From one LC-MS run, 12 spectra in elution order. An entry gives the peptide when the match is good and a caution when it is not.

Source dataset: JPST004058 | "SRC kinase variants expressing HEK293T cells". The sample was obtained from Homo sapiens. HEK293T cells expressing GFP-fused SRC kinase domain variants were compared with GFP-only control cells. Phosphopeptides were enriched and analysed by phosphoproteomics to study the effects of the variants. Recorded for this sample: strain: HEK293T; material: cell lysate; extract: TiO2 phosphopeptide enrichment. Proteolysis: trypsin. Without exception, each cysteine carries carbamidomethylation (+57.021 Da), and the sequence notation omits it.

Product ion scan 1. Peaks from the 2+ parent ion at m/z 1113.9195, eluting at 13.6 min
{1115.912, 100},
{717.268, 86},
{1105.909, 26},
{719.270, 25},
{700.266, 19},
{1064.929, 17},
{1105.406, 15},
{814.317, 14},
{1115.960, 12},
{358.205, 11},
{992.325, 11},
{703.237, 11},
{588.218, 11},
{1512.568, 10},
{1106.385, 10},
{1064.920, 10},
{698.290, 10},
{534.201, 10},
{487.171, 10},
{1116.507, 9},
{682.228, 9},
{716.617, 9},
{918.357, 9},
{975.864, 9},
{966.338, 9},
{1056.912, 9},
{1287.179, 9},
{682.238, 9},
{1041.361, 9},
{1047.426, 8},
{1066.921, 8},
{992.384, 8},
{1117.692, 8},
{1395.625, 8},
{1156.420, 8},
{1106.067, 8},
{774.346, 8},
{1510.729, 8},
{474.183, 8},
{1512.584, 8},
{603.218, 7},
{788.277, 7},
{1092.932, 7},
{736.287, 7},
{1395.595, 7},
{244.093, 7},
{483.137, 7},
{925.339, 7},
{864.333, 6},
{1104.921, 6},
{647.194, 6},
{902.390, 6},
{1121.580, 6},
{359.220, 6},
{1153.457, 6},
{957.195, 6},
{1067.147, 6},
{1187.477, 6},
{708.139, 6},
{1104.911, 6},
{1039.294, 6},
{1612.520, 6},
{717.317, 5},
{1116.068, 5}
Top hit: NEENTEPGAESS[Phospho]ENADDPNK, 0.55; alternatively NEENTEPGAES[Phospho]SENADDPNK, 0.45
Same sequence; the site is what is uncertain.
From protein: Matrin-3 (MATR3, P43243) | Measured neutral mass: 2225.824 Da
Peak labels under the best match: 244.093 (b2) | 358.205 (y3) | 474.183 (int. EENT) | 487.171 (b4) | 588.218 (b5) | 717.268 (b6) | 814.317 (b7) | 902.390 (y8) | 925.339 (b9-NH3) | 992.384 (y18++) | 1056.912 (y19++) | 1064.929 (prec-H3PO4++) | 1104.911 (prec-H2O++) | 1105.406 (prec-NH3++) | 1105.909 (prec-NH3++ iso1) | 1156.420 (y10) | 1187.477 (y11-H3PO4)

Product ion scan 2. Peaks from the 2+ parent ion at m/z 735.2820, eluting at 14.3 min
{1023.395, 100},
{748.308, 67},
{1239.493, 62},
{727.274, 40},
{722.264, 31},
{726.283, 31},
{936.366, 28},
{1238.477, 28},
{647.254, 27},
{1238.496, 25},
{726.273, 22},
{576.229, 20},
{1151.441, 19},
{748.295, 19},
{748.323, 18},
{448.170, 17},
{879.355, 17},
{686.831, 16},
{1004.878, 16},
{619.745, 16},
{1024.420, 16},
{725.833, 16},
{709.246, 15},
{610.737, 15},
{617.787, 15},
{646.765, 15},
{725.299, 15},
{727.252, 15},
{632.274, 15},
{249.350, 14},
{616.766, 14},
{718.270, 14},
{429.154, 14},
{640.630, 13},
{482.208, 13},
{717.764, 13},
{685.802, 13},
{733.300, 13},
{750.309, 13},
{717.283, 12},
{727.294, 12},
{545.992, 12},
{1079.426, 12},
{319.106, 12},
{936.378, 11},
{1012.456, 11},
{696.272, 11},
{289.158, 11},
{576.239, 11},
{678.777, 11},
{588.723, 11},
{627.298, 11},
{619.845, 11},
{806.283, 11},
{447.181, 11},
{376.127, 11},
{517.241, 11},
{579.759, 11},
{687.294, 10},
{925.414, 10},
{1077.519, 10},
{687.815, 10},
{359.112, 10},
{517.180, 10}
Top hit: CASQSGMTAY[Phospho]GTR, 0.99
Intensity explained: 38% | From protein: Calponin-2 (CNN2, Q99439) | Measured neutral mass: 1468.549 Da | Residues the ladder does not order: C1-A2, Y10-R13
Peak labels: 319.106 (b3) | 429.154 (b4-H2O) | 517.180 (b5-NH3) | 576.229 (y4) | 610.737 (y11-H2O++) | 619.745 (y11++) | 646.765 (y12-NH3++) | 647.254 (y5) | 722.264 (b7) | 726.273 (prec-H2O++) | 748.308 (y6) | 806.283 (b8-NH3) | 879.355 (y7) | 936.366 (y8) | 1023.395 (y9) | 1151.441 (y10) | 1238.496 (y11)

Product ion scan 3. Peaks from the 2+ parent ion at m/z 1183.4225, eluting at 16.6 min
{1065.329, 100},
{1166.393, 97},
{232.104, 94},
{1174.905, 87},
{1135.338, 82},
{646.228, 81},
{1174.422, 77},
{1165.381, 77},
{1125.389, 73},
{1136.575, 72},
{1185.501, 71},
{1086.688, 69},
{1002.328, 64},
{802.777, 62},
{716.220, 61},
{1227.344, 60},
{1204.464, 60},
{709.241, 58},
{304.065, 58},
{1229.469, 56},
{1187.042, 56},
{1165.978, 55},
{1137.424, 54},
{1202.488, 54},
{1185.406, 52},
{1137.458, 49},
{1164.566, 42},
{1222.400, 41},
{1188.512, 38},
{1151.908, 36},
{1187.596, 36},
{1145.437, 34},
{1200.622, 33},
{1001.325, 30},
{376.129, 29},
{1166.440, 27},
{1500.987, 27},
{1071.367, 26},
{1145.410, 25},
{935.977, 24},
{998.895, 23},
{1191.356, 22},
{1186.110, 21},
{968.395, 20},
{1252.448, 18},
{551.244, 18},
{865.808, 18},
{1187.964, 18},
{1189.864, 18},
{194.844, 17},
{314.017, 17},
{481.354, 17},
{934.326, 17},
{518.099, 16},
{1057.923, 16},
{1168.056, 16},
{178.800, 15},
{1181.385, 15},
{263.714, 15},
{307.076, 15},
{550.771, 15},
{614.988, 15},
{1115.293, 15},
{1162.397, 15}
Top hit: NM[Oxidation]GGPY[Phospho]GGGNYGPGGSGGSGGY[Phospho]GGR, 0.70; alternatively NM[Oxidation]GGPYGGGNY[Phospho]GPGGSGGSGGY[Phospho]GGR, 0.15
Same sequence; the site is what is uncertain.
From protein: Heterogeneous nuclear ribonucleoproteins A2/B1 (HNRNPA2B1, P22626) | Measured neutral mass: 2364.830 Da
Peak labels under the best match: 376.129 (b4) | 646.228 (y6) | 716.220 (b6) | 934.326 (y10) | 1001.325 (b10) | 1145.437 (y13) | 1174.422 (prec-H2O++) | 1174.905 (prec-NH3++)

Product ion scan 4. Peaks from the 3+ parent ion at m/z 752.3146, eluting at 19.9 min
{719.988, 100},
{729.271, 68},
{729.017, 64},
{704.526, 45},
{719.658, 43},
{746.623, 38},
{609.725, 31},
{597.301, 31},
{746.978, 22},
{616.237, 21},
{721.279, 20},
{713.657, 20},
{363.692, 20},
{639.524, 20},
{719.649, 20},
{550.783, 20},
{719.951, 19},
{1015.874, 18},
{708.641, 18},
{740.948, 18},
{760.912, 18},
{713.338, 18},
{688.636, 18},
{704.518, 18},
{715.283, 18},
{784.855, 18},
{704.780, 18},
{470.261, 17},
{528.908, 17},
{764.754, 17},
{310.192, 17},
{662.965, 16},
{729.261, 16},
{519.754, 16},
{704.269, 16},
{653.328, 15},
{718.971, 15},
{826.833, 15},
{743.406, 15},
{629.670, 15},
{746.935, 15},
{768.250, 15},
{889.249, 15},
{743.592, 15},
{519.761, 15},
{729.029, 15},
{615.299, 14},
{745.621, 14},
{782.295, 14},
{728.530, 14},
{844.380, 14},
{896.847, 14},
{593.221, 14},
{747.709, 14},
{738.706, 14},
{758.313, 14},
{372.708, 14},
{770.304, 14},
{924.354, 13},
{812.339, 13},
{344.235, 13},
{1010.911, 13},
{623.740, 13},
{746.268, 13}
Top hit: DDTSRY[Phospho]DERPGPS[Phospho]PLPHR, 0.45; alternatively DDTS[Phospho]RYDERPGPS[Phospho]PLPHR, 0.05
Same sequence; the site is what is uncertain.
Measured neutral mass: 2253.922 Da
Peak labels under the best match: 310.192 (y5++) | 470.261 (y9-H3PO4++) | 597.301 (y10++) | 609.725 (b9++) | 719.658 (prec-H3PO4+++) | 719.988 (prec-H3PO4+++ iso1)

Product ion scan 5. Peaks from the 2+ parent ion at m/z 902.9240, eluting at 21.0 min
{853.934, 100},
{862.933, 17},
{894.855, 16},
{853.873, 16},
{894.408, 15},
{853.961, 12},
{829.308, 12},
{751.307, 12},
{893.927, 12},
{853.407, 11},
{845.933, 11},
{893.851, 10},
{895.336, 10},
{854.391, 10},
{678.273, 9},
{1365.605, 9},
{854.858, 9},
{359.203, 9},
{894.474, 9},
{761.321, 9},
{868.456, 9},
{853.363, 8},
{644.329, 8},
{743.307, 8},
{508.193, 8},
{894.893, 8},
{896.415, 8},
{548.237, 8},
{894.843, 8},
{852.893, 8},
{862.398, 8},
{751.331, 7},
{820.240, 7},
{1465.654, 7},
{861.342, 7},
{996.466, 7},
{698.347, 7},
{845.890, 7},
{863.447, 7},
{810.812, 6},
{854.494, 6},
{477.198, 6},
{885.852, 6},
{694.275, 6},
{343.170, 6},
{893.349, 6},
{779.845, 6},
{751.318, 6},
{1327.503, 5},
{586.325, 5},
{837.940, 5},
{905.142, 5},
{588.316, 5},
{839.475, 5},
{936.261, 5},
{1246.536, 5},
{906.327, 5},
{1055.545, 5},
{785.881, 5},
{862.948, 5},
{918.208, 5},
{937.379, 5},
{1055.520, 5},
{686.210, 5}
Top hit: RADLNQGIGEPQS[Phospho]PSR, 0.85
Intensity explained: 30% | From protein: EF-hand domain-containing protein D2 (EFHD2, Q96C19) | Measured neutral mass: 1803.833 Da | Residues the ladder does not order: R1-D3, L4-Q6, G7-I8, G9-E10, P11-S13, P14-R16
Peak labels: 343.170 (b3) | 359.203 (y3) | 508.193 (y4-H2O) | 698.347 (b6) | 751.318 (y6) | 853.934 (prec-H3PO4++) | 868.456 (b8) | 893.927 (prec-H2O++) | 894.408 (prec-NH3++) | 937.379 (y8)

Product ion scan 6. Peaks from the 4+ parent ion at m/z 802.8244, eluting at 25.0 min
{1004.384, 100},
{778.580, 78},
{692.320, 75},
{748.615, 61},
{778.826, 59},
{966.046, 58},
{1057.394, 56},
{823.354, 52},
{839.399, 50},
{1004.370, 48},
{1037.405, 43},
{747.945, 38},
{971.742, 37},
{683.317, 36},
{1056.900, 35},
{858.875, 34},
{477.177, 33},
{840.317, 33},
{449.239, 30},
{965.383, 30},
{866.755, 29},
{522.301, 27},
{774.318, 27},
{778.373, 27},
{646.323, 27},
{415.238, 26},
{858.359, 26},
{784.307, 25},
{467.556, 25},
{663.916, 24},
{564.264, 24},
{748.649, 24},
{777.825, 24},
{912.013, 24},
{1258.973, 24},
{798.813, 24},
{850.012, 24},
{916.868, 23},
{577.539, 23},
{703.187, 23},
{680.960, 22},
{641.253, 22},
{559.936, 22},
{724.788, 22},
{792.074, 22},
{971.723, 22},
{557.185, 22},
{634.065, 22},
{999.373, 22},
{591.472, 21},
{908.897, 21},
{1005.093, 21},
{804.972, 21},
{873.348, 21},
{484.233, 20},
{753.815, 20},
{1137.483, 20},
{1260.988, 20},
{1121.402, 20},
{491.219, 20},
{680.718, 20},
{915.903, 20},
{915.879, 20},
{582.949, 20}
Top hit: VVDYSQFQES[Phospho]DDADEDY[Phospho]GRDSGPPTKK, 0.80; alternatively VVDYSQFQES[Phospho]DDADEDYGRDS[Phospho]GPPTKK, 0.05
Same sequence; the site is what is uncertain.
From protein: Nuclear ubiquitous casein and cyclin-dependent kinase substrate 1 (NUCKS1, Q9H1E3) | Measured neutral mass: 3207.268 Da
Peak labels under the best match: 564.264 (b5) | 692.320 (b6) | 747.945 (y19+++) | 839.399 (b7) | 858.359 (y15++) | 915.879 (y16++) | 1056.900 (y18++) | 1057.394 (y18++ iso1) | 1121.402 (y19++) | 1258.973 (y21++)

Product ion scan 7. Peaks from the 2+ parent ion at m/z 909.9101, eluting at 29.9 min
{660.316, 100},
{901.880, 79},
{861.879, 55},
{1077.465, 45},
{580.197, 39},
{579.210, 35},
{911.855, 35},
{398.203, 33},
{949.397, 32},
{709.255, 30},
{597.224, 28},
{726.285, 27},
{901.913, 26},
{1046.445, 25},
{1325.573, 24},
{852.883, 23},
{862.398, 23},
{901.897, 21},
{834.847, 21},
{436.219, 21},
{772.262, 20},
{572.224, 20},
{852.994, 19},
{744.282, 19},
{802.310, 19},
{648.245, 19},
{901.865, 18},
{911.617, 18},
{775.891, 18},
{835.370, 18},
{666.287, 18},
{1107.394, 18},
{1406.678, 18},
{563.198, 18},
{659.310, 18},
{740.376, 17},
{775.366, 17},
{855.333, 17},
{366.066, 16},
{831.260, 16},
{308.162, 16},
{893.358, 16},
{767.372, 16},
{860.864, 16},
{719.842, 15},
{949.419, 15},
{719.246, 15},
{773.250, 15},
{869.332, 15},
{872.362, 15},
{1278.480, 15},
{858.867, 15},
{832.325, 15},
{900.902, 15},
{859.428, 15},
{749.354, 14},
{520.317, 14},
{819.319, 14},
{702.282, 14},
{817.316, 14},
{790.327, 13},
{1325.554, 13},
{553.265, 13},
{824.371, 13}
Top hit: YGISS[Phospho]MIQSQEKPDR, 0.30; alternatively YGIS[Phospho]SMIQSQEKPDR, 0.20
Same sequence; the site is what is uncertain.
Measured neutral mass: 1817.806 Da
Peak labels under the best match: 719.246 (b6) | 832.325 (b7) | 859.428 (y7) | 862.398 (b8-H3PO4) | 900.902 (prec-H2O++)

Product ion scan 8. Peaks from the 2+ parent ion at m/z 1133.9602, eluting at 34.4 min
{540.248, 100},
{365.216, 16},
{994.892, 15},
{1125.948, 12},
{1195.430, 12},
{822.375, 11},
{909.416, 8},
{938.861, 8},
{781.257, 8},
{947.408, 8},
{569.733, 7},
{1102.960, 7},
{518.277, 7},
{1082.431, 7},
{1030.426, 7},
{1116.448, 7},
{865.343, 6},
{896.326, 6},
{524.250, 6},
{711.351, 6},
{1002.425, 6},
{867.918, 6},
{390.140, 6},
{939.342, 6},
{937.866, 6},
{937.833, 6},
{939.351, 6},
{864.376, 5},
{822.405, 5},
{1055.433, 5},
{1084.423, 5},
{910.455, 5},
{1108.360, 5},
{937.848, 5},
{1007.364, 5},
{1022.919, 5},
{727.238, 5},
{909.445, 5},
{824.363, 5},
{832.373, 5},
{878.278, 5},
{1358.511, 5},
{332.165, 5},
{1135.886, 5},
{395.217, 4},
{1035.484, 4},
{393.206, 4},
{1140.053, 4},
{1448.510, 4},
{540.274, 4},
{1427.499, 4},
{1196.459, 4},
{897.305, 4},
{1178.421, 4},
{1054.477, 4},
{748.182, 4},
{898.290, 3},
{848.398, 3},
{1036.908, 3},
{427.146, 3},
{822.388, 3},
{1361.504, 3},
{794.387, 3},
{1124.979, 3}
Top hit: [Gln->pyro-Glu]-QPAIM[Oxidation]PGQSYGLEDGSCSY[Phospho]K, 0.70; alternatively [Gln->pyro-Glu]-QPAIM[Oxidation]PGQSYGLEDGSCS[Phospho]YK, 0.10; alternatively [Gln->pyro-Glu]-QPAIM[Oxidation]PGQSYGLEDGS[Phospho]CSYK, 0.05
Same sequence; the site is what is uncertain.
From protein: Heterogeneous nuclear ribonucleoprotein L (HNRNPL, P14866) | Measured neutral mass: 2265.906 Da
Peak labels under the best match: 332.165 (int. AIM[Oxidation]) | 365.216 (a4) | 390.140 (y2) | 393.206 (b4) | 540.248 (b5) | 781.257 (y6) | 794.387 (a8) | 822.375 (b8) | 878.278 (y7-H2O) | 909.416 (b9) | 937.848 (y16++) | 1054.477 (b10-H2O) | 1055.433 (b10-NH3) | 1178.421 (y10-NH3) | 1195.430 (y10) | 1358.511 (y11) | 1427.499 (y12-H2O)

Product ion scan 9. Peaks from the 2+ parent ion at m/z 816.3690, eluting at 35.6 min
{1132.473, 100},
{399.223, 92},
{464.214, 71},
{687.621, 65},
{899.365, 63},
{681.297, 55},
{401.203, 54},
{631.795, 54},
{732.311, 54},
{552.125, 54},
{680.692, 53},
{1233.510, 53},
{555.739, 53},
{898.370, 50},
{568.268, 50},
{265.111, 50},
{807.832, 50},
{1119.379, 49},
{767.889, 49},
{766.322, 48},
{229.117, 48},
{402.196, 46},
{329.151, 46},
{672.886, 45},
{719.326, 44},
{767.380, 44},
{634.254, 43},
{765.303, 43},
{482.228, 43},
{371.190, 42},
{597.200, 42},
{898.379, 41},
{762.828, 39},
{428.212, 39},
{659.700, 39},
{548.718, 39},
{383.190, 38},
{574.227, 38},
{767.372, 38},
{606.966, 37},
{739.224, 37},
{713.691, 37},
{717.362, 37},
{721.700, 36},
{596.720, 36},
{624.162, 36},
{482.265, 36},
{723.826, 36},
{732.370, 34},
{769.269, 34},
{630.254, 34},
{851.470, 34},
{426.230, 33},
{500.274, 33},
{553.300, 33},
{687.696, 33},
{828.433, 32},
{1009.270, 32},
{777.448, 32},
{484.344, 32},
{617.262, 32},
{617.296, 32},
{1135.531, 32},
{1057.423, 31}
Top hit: GLEVTAYS[Phospho]PLGSSDR, 0.90
Intensity explained: 27% | From protein: Aldo-keto reductase family 1 member A1 (AKR1A1, P14550) | Measured neutral mass: 1630.723 Da | Residues the ladder does not order: G1-V4, A6-Y7, S8-G11, S12-R15
Peak labels: 399.223 (b4) | 401.203 (int. EVTA) | 464.214 (y4) | 482.228 (y9-H3PO4++) | 482.265 (b5-H2O) | 500.274 (b5) | 553.300 (b6-H2O) | 568.268 (y11-H3PO4++) | 617.262 (y11++) | 617.296 (y6-NH3) | 767.380 (prec-H3PO4++) | 898.370 (y8) | 1132.473 (y10) | 1135.531 (y11-H3PO4) | 1233.510 (y11)

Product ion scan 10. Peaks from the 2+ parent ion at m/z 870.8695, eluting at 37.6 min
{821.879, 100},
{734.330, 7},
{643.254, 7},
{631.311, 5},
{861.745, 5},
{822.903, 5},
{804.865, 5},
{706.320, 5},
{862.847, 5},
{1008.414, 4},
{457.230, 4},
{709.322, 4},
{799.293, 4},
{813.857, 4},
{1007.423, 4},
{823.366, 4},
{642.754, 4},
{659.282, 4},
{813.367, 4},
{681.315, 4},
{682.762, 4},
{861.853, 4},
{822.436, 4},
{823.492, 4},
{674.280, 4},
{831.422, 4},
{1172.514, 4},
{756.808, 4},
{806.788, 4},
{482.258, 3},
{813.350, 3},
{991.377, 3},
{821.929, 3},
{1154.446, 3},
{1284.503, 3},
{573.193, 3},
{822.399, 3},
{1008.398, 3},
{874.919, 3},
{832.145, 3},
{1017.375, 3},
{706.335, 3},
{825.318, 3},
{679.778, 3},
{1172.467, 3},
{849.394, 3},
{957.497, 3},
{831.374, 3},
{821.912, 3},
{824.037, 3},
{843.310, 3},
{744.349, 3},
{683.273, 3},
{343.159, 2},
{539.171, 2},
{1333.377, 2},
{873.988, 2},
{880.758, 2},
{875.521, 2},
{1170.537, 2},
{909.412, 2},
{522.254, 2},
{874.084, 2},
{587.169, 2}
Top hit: DIVENYFMRDS[Phospho]GSK, 0.45; alternatively DIVENYFMRDSGS[Phospho]K, 0.45
Same sequence; the site is what is uncertain.
From protein: Transcription intermediary factor 1-beta (TRIM28, Q13263) | Measured neutral mass: 1739.724 Da
Peak labels under the best match: 343.159 (int. VEN) | 457.230 (b4) | 573.193 (y5) | 631.311 (y6-H3PO4) | 642.754 (y10++) | 706.335 (a6) | 734.330 (b6) | 756.808 (y12++) | 813.350 (y13++) | 813.857 (y13++ iso1) | 821.879 (prec-H3PO4++) | 843.310 (y7-NH3) | 861.853 (prec-H2O++) | 909.412 (y8-H3PO4) | 1284.503 (y10)

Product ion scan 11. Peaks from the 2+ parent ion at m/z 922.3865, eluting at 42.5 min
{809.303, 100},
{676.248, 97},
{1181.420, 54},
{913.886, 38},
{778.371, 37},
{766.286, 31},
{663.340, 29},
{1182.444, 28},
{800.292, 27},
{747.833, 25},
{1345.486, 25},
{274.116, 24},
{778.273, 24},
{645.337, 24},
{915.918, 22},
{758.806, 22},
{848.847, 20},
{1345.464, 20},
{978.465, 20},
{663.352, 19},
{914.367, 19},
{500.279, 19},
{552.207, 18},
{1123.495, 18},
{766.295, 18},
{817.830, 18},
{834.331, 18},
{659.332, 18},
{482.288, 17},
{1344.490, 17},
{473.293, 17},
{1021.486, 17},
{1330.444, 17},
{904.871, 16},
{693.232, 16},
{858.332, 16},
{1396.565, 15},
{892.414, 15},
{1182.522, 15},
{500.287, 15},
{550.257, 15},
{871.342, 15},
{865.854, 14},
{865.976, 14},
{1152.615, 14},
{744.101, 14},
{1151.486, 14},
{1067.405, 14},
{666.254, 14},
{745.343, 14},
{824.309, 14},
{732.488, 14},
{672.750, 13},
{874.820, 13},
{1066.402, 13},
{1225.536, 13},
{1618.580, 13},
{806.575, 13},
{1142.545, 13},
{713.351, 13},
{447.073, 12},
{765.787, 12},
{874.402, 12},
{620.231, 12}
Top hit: LISWYDNEFGY[Phospho]SNR, 0.95
Intensity explained: 45% | From protein: Glyceraldehyde-3-phosphate dehydrogenase (GAPDH, P04406) | Measured neutral mass: 1842.758 Da | Residues the ladder does not order: E8-F9, Y11-R14
Peak labels: 500.287 (b4) | 552.207 (int. SWYD) | 645.337 (b5-H2O) | 663.352 (b5) | 672.750 (y10++) | 676.248 (y5) | 765.787 (y11++) | 766.295 (y11++ iso1) | 778.371 (b6) | 800.292 (y12-H2O++) | 809.303 (y12++) | 865.854 (y13++) | 874.402 (b7-H2O) | 892.414 (b7) | 913.886 (prec-NH3++) | 1066.402 (y8) | 1067.405 (y8 iso1) | 1151.486 (b9-NH3) | 1181.420 (y9) | 1225.536 (b10) | 1344.490 (y10) | 1345.486 (y10 iso1)

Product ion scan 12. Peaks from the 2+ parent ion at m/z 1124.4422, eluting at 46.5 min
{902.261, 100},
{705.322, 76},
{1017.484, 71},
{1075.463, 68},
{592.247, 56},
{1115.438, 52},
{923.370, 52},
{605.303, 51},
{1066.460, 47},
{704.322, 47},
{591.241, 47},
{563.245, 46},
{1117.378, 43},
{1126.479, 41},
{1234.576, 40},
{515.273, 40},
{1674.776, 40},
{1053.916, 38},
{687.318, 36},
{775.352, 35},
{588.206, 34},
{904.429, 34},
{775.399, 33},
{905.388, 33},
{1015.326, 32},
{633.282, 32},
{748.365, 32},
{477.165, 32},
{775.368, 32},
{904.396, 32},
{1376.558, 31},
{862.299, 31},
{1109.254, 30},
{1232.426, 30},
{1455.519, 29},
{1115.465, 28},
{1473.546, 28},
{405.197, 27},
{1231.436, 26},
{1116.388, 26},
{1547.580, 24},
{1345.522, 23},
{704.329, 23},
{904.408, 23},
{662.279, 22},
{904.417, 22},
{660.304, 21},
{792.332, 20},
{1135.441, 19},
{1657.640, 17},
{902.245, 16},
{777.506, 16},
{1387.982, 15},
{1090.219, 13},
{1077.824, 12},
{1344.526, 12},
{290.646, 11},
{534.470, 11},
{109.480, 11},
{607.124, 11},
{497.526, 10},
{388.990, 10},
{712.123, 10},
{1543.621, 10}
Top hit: AAFDDAIAELDTLSEES[Phospho]Y[Phospho]K, 0.60; alternatively AAFDDAIAELDTLS[Phospho]EESY[Phospho]K, 0.20; alternatively AAFDDAIAELDTLS[Phospho]EES[Phospho]YK, 0.10
Same sequence; the site is what is uncertain.
From protein: 14-3-3 protein epsilon (YWHAE, P62258) | Measured neutral mass: 2246.870 Da
Peak labels under the best match: 563.245 (a6) | 588.206 (y4-H3PO4) | 591.241 (b6) | 704.322 (b7) | 775.368 (b8) | 902.261 (y6) | 904.408 (b9) | 1015.326 (y7) | 1017.484 (b10) | 1075.463 (prec-H3PO4++) | 1115.438 (prec-H2O++) | 1116.388 (y8) | 1231.436 (y9) | 1344.526 (y10) | 1455.519 (y11-H2O) | 1473.546 (y11) | 1657.640 (y13)